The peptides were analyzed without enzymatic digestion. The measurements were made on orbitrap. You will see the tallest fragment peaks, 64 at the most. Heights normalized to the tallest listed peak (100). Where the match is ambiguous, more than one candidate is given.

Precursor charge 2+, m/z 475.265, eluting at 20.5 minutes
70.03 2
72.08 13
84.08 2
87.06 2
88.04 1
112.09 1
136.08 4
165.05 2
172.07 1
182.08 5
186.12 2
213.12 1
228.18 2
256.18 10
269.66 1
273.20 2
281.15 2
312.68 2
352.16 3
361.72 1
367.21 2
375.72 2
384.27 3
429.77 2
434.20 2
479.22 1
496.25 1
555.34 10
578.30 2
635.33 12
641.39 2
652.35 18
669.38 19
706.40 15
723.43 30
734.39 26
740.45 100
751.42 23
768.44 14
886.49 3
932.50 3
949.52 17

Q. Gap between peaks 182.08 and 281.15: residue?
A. The difference is 99.07, which corresponds to valine (V), residue mass 99.07.

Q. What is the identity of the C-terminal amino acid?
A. Residue: tyrosine (Y).

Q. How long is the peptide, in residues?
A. The peptide has 8 residues.

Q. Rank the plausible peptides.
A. RVKGNNVY (0.99)

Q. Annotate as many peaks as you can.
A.
- 72.08: immonium V
- 84.08: immonium K-NH3
- 87.06: immonium N
- 112.09: immonium R-NH3
- 136.08: immonium Y
- 182.08: y1
- 228.18: a2
- 256.18: b2
- 269.66: b5-NH3++
- 281.15: y2
- 375.72: b7-H2O++
- 384.27: b3
- 555.34: b5
- 641.39: a6
- 652.35: b6-NH3
- 669.38: b6
- 740.45: a7
- 751.42: b7-NH3
- 768.44: b7
- 949.52: precursor

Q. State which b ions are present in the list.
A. b2, b3, b5, b6 and b7.